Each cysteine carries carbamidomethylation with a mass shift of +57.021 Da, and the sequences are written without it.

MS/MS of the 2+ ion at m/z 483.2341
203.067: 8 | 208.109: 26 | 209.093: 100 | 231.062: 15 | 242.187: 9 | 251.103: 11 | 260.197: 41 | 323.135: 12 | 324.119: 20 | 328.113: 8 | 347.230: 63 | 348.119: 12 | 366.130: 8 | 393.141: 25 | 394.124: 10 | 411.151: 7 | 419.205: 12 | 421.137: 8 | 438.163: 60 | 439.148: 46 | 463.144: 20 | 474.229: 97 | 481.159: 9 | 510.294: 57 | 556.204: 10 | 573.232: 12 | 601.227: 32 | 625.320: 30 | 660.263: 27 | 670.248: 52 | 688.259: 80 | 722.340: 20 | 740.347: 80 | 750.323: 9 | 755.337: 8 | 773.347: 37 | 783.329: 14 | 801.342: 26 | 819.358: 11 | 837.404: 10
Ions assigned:
- 260.20: y2 +LK
- 347.23: y3 +S
- 510.29: y4 +Y
- 625.32: y5 +D
- 740.35: y6 +D
- 837.40: y7 +P
- 419.21: y7++
- 819.36: b7
- 242.19: y2-H2O
- 722.34: y6-H2O
- 208.11: b2-H2O
- 209.09: b2-NH3
- 323.14: b3-H2O
- 324.12: b3-NH3
- 438.16: b4-H2O
- 439.15: b4-NH3
- 601.23: b5-H2O
- 688.26: b6-H2O
- 801.34: b7-H2O
- 474.23: p-H2O++
- 203.07: int(DD-CO)
- 231.06: int(DD)
- 251.10: int(YS)
- 328.11: int(PDD)
- 348.12: int(DYS-H2O)
- 366.13: int(DYS)
- 394.12: int(DDY)
- 481.16: int(DDYS)
Peptide candidates:
1. QPDDYSLK (99%)
Error: +3.6 ppm | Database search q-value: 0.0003 | Source protein: Apolipophorin isoform X1 (LOC113521068, A0A6J1X726) | Residues: 1299-1306 | Organism: Galleria mellonella

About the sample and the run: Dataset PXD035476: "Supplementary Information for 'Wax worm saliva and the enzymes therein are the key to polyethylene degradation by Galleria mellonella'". The origin of the sample is Galleria mellonella. The proteins were cleaved with trypsin. Instrument: Q Exactive HF.